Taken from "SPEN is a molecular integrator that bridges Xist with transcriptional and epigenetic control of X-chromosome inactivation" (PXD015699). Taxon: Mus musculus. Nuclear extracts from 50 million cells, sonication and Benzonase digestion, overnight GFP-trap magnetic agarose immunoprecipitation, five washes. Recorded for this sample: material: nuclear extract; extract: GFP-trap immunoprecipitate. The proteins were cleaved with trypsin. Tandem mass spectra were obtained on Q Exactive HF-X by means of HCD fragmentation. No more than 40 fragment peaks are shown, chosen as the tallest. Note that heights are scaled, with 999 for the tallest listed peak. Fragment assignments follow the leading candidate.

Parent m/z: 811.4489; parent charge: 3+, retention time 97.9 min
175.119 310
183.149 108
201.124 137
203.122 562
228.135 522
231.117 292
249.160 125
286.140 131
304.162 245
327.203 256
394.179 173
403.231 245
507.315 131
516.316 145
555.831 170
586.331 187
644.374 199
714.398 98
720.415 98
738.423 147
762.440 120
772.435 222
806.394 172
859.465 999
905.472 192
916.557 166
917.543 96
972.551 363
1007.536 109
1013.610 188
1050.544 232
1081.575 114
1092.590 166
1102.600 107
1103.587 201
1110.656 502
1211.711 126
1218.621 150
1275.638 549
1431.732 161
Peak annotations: y8 = 916.557 | y9 +P = 1013.610 | y9 2+ = 507.315 | y10 +P = 1110.656 | y10 2+ = 555.831 | y11 +T = 1211.711 | b2 +MV = 231.117 | b3 +Y = 394.179 | a2 = 203.122
Ranking:
#1 MVYLLECLQKTPPPVLIFAEK | fairly confident
Calculated monoisotopic mass: 2431.3259 Da; Explained intensity: 25%; Bond coverage: 6 of 20; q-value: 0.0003; From protein: Probable ATP-dependent RNA helicase DDX41 (Ddx41, Q91VN6); Location: 421-441
Probably co-isolated: VQVLTAGSLMGVGDMISQQLVER, charge 3, m/z 811.10; its peaks: y1 = 175.119 | b2 = 228.135 | y2 = 304.162 | b3 = 327.203 | y3 = 403.231 | y4 = 516.316 | y5 = 644.374 | y6 = 772.435 | y7 = 859.465 | y8 = 972.551 | y9 = 1103.587 | y10 = 1218.621 | y11 = 1275.638 | y13 = 1431.732